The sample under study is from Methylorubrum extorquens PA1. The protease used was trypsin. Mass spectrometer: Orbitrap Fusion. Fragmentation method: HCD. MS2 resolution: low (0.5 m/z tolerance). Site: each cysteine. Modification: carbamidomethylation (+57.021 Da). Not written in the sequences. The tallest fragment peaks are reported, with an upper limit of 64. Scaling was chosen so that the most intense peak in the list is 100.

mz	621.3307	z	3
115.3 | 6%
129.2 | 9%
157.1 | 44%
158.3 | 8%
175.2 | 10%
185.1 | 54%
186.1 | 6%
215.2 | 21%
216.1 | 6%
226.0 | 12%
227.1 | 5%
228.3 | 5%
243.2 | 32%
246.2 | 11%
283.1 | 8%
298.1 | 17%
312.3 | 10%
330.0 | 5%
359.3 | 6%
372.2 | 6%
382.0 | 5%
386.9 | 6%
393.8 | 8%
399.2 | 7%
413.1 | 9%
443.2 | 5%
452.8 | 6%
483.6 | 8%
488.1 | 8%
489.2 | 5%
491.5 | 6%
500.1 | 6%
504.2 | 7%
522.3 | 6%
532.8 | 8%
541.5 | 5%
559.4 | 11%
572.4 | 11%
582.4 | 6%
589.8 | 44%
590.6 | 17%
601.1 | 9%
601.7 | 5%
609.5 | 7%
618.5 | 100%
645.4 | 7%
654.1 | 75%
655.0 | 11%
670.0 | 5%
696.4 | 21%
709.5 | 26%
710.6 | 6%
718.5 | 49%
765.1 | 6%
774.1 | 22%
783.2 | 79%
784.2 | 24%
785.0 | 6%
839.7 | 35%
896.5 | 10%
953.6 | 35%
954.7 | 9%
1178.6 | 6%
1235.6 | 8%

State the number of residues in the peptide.
The peptide is 18 residues long.

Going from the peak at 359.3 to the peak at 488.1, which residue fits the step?
Difference 128.8, in line with glutamate (E) (residue mass 129.0).

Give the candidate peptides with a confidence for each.
1) ALLEEAGPQGLSHAEIAR 99%

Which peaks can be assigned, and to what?
a2 or y1-H2O 157.1, y1 175.2, b2 185.1, y2-H2O 228.3, y2 246.2, b3 298.1, y3 359.3, y11+++ 393.8, b10++ 483.6, y4 488.1, y5 559.4, y11++ 589.8, y12++ 618.5, y13++ 654.1, y6 696.4, y14-H2O++ 709.5, y14++ 718.5, y15-H2O++ 774.1, y15++ or y7 783.2, y16++ 839.7, y8 896.5, y9 953.6, y9 isotope 954.7, y11 1178.6, y12 1235.6

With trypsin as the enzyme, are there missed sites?
Zero.